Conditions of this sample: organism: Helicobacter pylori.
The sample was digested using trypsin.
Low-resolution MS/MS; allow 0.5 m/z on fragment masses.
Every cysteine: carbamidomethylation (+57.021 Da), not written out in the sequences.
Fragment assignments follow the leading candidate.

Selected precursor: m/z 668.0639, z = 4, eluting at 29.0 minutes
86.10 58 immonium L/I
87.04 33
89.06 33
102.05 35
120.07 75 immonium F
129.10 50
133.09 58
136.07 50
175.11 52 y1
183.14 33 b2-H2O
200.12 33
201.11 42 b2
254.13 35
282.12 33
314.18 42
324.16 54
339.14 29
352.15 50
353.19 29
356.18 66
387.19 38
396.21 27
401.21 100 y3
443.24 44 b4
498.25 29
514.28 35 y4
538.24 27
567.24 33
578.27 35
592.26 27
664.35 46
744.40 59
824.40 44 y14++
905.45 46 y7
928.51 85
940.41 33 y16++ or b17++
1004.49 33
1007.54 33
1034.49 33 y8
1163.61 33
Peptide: SLELFAETMGSLN(deam)LKEDEFLPER - likely; SLELFAETMGSLNLKEDEFLPER picked at isotope +1 - unlikely
The 1 Da shift has two readings: isotope or deamidation.
Observed mass: 2668.226 Da